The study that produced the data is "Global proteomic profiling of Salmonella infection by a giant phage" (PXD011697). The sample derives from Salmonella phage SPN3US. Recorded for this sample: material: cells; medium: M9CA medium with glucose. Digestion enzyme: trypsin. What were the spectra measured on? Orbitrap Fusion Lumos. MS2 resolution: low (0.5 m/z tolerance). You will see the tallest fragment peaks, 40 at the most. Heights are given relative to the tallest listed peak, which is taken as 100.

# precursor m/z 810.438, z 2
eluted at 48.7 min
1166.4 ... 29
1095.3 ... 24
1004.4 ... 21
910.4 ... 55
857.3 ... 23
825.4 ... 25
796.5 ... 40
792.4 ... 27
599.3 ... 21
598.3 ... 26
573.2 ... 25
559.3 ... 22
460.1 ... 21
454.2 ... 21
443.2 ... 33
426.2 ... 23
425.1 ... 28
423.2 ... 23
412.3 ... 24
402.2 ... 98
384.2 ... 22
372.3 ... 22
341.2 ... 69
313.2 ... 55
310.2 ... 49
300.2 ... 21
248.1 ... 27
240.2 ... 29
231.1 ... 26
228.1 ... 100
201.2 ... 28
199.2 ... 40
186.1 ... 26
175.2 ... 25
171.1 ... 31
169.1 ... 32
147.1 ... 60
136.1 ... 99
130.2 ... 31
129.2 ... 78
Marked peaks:
147.1 → y1
310.2 → y2
423.2 → y3
796.5 → y6
910.4 → y8
1166.4 → y10
228.1 → b3
341.2 → b4
454.2 → b5
129.2 → y1-H2O
313.2 → a4
136.1 → imm Y
Proposed sequence: GGLILAK(cam)GGDEELYK
ID confidence: 90%
PTMs: carbamidomethylation on K7
Bonds covered: 8 of 14
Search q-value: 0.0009
Stretches of unproven order: G1-L3, A6-K7, D10-E12